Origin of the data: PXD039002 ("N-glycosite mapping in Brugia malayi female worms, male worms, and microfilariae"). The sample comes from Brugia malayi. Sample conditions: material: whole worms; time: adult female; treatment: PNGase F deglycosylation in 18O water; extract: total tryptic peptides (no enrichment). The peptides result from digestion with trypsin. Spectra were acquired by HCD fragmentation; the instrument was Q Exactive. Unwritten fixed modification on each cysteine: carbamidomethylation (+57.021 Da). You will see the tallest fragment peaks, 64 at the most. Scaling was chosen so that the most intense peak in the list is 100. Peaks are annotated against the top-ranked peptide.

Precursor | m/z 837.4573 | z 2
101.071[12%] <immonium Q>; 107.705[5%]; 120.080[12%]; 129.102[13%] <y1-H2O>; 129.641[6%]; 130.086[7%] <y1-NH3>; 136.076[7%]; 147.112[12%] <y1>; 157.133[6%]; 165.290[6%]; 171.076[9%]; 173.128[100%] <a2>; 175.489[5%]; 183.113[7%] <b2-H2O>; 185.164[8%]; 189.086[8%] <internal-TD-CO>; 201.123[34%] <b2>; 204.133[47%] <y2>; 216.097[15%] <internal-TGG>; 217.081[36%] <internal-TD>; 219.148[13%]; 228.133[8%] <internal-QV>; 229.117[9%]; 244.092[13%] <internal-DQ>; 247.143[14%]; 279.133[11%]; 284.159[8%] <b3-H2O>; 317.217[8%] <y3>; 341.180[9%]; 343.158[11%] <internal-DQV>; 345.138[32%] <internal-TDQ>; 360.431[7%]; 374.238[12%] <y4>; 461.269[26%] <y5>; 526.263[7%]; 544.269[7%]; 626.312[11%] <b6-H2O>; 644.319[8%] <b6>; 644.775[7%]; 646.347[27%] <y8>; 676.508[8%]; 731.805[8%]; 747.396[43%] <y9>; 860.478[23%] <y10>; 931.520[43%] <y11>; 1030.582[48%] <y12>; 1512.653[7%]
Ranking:
1) SITDQVVAITGGASGIGK | firm
Formula: C71H124N20O26
Calculated mass: 1672.8996 Da
Explained intensity: 78%
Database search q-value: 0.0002
Source protein: Bm7726 (Bm7726, A0A0H5RZC7)
Location: 39-56
Neutral mass: 1672.900 Da
Order not shown by the fragments: S1-I2, T3-V6, G11-A13